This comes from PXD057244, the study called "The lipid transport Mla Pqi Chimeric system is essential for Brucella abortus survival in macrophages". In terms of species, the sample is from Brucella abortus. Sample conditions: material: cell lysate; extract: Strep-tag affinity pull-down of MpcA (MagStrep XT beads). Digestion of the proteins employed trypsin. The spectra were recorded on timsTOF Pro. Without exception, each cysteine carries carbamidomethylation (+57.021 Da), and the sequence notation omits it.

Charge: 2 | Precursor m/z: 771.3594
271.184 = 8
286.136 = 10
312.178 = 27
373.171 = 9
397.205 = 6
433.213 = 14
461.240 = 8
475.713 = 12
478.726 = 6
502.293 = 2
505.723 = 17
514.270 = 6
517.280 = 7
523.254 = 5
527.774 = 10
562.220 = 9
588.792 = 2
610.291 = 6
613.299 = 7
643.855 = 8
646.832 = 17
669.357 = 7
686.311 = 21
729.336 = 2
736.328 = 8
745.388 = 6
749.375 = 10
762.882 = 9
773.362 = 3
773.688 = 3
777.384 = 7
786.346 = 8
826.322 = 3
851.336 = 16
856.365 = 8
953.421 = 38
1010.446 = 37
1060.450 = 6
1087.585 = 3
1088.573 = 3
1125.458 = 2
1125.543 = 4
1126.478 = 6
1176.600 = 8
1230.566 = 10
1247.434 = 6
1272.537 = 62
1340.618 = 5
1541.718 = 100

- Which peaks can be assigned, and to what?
  312.178 [y2], 856.365 [y6], 953.421 [y7], 1010.446 [y8], 505.723 [y8^2], 1125.458 [y9], 1272.537 [y10], 686.311 [y11^2], 1230.566 [b11], 514.270 [b5-H2O], 1541.718 [p], 461.240 [int. VVFD]

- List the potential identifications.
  {"AVVFDGPEDYHHR": "very high"}

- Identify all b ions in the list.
  b11.